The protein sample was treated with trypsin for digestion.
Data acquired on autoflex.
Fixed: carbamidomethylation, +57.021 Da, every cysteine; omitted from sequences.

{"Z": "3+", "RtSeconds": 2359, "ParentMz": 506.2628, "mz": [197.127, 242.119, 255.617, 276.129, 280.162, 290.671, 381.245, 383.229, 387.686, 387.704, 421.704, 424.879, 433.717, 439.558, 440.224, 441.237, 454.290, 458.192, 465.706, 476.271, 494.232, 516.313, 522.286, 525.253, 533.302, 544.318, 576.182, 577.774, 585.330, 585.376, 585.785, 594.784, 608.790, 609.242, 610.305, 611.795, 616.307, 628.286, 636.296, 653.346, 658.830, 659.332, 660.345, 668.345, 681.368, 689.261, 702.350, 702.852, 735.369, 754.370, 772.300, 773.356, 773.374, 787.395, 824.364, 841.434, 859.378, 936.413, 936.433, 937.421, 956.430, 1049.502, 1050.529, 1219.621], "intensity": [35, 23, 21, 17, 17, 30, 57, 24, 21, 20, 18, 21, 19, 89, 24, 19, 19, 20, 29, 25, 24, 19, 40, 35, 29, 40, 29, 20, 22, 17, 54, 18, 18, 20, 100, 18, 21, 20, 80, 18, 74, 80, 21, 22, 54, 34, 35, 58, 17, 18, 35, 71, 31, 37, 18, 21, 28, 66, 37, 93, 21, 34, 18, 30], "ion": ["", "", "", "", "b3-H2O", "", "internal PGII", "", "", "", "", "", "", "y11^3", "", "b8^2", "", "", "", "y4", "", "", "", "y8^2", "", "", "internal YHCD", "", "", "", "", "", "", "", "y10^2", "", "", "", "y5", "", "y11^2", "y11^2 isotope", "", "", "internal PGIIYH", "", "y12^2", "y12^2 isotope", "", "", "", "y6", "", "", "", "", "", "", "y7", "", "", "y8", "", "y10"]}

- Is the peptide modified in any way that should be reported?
  Modifications to report: none.

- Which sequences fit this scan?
  LSPGIIYHCDLTK
Reliability: 99%